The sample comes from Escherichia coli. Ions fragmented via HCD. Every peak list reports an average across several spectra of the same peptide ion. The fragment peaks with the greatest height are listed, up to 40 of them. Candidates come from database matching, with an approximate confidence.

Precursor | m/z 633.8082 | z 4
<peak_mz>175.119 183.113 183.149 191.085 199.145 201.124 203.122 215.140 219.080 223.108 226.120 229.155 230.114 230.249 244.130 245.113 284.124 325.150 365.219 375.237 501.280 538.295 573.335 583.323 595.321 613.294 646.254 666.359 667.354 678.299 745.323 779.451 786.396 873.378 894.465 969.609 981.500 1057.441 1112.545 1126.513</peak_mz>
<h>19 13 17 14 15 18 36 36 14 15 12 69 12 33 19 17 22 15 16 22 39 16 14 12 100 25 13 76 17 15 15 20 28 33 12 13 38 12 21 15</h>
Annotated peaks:
  175.12 y1 +R
  375.24 y3 +VT
  538.30 y4 +Y
  595.32 y5 +G
  666.36 y6 +A
  779.45 y7 +I
  894.47 y8 +D
  981.50 y9 +S
  1112.55 y10 +M
  646.25 b6
  745.32 b7 +V
  873.38 b9 +AG
  1126.51 b12-H2O
  183.11 int. VT-H2O
  191.09 int. MS-CO
  201.12 int. VT
  219.08 int. MS
  667.35 y6 iso1
Assignment: MGQAEEVAGLASYLMSDIAGYVTR
Estimated probability: 99%
Formula: C109H174N28O37S2
Calculated monoisotopic mass: 2531.2036 Da
Backbone bonds with an ion: 12 of 23
Residues the ladder does not order: M1-E6, A8-G9, L10-L14, V22-T23